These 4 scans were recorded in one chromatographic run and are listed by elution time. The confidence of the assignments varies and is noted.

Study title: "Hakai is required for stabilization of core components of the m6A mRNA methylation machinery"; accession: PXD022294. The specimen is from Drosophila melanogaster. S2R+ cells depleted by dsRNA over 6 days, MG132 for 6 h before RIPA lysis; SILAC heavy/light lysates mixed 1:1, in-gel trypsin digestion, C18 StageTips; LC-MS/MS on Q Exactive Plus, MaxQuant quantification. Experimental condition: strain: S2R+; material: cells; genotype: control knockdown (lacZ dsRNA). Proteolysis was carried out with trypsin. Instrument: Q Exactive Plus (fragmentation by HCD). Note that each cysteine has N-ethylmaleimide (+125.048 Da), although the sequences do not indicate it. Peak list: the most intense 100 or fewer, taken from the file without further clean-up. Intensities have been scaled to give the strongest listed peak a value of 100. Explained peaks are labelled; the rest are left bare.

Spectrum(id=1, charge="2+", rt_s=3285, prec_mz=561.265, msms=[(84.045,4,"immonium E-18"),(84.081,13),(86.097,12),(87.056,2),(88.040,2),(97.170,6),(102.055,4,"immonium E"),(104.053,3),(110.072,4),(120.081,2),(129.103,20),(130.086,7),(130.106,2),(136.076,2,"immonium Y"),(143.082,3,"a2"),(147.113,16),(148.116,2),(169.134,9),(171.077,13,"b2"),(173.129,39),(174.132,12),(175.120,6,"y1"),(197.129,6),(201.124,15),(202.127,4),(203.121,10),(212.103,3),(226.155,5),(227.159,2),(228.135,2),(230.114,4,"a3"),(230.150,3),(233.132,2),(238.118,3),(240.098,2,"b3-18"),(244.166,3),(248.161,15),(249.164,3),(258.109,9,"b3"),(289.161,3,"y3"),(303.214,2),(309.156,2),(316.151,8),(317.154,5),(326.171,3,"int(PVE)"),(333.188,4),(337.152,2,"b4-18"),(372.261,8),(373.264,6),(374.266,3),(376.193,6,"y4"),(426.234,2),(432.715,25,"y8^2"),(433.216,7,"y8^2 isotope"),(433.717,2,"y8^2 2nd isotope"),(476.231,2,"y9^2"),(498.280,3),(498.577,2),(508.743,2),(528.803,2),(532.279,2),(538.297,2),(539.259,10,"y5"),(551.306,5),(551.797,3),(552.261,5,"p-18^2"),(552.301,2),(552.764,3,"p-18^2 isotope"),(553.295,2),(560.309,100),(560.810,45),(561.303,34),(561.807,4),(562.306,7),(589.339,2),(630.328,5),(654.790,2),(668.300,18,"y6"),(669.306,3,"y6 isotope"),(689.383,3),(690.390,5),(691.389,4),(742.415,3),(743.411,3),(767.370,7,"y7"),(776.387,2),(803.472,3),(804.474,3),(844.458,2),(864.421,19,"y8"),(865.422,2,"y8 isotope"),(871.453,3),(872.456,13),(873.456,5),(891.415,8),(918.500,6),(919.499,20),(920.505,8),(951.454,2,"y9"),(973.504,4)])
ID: (+26)-SGSPVEYSGGR (moderate)
Precursor neutral mass: 1120.515 Da

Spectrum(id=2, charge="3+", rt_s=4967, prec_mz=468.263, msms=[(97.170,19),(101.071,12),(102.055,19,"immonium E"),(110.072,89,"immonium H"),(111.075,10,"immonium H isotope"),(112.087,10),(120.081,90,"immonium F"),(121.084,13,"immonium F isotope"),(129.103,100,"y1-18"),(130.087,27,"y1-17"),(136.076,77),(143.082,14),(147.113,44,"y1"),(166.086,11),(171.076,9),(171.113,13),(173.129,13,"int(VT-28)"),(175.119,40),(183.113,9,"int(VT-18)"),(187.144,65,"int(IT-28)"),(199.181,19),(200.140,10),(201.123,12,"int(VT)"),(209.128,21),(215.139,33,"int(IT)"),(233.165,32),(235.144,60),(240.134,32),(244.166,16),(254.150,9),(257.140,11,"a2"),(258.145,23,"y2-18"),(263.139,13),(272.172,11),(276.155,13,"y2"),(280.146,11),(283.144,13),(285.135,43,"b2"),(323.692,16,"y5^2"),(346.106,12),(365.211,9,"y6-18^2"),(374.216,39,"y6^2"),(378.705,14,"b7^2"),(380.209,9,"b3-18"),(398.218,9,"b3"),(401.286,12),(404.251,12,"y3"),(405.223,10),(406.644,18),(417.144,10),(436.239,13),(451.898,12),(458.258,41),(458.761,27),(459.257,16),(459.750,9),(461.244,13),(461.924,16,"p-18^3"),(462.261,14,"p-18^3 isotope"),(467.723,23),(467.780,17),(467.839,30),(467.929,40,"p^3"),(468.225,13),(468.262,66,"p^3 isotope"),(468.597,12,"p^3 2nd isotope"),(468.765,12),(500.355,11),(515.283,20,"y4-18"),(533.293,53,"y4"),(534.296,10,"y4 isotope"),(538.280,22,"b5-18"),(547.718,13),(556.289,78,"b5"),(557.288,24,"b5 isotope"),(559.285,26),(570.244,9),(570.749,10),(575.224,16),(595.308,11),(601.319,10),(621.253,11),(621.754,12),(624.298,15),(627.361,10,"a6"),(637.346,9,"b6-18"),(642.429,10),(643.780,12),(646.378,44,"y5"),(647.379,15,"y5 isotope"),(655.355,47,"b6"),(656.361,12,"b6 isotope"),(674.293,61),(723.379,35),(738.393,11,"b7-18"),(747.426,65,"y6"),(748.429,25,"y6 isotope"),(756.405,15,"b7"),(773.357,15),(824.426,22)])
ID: HFITGVTLEKEK picked at isotope +1 (very high)
Formula: C64H104N16O19; Precursor neutral mass: 1401.767 Da (M+1 peak); Order taken from the database: H1-F2, T4-G5

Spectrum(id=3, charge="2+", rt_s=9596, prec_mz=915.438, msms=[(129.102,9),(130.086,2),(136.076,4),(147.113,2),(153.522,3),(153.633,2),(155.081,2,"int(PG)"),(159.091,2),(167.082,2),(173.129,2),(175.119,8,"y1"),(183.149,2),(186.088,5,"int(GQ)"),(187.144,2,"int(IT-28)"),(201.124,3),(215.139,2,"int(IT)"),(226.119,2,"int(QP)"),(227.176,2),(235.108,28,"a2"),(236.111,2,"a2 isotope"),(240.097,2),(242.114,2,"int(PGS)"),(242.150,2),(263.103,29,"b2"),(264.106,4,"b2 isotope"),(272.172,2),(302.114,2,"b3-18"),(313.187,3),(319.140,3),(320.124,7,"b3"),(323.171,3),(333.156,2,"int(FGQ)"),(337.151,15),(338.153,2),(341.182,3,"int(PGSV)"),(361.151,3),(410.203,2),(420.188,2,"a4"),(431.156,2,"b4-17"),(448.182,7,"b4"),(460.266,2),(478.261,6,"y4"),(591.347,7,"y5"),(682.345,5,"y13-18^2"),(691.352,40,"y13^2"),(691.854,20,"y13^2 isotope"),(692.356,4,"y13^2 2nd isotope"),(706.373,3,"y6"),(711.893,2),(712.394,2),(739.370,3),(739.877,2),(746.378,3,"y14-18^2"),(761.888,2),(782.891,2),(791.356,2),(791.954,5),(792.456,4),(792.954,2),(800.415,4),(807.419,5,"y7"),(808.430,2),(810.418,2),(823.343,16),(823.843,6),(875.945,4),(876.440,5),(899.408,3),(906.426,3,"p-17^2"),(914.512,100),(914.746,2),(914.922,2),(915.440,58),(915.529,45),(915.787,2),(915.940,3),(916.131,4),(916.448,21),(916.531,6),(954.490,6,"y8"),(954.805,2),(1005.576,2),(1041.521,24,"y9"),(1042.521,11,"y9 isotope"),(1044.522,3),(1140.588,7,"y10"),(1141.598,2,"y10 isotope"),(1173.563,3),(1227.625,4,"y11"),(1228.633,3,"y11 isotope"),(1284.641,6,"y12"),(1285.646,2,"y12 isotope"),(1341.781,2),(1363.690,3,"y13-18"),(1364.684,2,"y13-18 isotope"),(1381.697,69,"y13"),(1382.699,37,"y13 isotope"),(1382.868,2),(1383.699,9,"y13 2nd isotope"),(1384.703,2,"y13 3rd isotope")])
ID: DFGQPGSVSFTDITTTR picked at isotope +1 (very high)
Formula: C79H121N21O29; Precursor neutral mass: 1828.861 Da (M+1 peak); Order taken from the database: D1-F2

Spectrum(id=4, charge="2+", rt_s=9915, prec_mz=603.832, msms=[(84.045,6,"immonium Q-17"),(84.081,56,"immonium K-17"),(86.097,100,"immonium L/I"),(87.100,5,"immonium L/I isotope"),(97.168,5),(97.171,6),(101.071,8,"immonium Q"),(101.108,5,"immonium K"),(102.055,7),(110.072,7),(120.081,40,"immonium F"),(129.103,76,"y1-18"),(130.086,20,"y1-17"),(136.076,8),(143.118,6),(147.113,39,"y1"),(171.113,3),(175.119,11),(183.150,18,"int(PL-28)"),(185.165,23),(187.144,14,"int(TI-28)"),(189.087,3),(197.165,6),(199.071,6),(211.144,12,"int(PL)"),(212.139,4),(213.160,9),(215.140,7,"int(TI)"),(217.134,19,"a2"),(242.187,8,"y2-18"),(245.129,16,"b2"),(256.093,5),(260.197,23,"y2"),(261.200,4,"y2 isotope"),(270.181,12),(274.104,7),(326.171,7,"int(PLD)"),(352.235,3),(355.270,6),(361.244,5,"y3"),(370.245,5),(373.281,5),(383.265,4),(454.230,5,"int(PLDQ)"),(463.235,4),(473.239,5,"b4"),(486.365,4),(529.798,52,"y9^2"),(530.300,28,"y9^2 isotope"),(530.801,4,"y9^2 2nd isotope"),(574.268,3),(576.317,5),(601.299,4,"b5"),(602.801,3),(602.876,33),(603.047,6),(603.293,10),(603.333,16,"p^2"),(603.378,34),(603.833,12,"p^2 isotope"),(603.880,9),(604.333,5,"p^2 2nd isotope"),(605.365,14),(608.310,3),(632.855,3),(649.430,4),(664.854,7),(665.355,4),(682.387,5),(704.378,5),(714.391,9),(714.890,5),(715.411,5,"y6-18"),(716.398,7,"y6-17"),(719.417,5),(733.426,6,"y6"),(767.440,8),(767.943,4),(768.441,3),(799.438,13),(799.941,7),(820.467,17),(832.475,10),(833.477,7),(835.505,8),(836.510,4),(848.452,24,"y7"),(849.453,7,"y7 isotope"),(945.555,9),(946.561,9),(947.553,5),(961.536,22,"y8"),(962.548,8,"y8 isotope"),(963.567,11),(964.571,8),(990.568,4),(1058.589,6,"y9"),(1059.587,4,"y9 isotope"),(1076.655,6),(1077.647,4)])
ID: FPLDQPFTIK picked at isotope +1 (very high)
Formula: C59H88N12O15; Precursor neutral mass: 1205.649 Da (M+1 peak); Order taken from the database: P6-F7